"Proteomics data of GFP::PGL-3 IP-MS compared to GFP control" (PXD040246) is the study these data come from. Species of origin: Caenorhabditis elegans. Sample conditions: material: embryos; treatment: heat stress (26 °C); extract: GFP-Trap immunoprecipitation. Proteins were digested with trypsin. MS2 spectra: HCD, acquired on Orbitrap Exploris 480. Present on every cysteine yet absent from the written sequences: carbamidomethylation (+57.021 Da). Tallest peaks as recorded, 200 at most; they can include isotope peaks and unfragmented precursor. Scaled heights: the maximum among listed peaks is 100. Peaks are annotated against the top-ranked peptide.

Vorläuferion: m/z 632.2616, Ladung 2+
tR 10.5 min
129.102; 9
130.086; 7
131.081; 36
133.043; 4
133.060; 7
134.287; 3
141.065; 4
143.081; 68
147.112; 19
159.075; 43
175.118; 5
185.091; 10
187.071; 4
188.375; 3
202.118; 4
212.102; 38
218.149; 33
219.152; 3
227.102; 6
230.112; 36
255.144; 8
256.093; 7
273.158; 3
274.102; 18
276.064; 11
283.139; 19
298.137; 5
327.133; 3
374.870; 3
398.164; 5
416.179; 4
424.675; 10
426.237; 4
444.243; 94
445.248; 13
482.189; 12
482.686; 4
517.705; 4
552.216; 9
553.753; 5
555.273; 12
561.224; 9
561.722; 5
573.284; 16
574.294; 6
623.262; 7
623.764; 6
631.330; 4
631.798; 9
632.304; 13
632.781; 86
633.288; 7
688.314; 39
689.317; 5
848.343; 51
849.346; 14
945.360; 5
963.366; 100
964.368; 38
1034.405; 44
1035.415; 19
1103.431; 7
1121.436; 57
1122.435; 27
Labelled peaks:
147.112 → y1+
218.149 → y2+
444.243 → y4+
573.284 → y5+
688.314 → y6+
848.343 → y7+
424.675 → y7++
963.366 → y8+
482.189 → y8++
1034.405 → y9+
517.705 → y9++
1121.436 → y10+
561.224 → y10++
143.081 → b2+
230.112 → b3+
416.179 → b5+
129.102 → y1-H2O+
130.086 → y1-NH3+
426.237 → y4-H2O+
555.273 → y5-H2O+
945.360 → y8-H2O+
1103.431 → y10-H2O+
552.216 → y10-H2O++
212.102 → b3-H2O+
283.139 → b4-H2O+
398.164 → b5-H2O+
202.118 → a3+
131.081 → int. AS-CO
141.065 → int. AS-H2O
159.075 → int. AS
187.071 → int. AD
227.102 → int. EP
256.093 → int. SAD-H2O
274.102 → int. SAD
276.064 → int. DC
298.137 → int. PEA
133.043 → imm(C(cam))
219.152 → y2+ isotope
445.248 → y4+ isotope
482.686 → y8++ isotope
561.722 → y10++ isotope
689.317 → y6+ isotope
849.346 → y7+ isotope
964.368 → y8+ isotope
1035.415 → y9+ isotope
1122.435 → y10+ isotope
Best match: AASADCDEPEAK (99%)
Molecular formula: C49H78N14O23S; Calculated mass: 1262.5085 Da; Mass error: +0.1 ppm; Share of listed intensity explained: 84%; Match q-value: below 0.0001; Taxon: Caenorhabditis elegans; Measured neutral mass: 1262.509 Da; Order taken from the database: P9-E10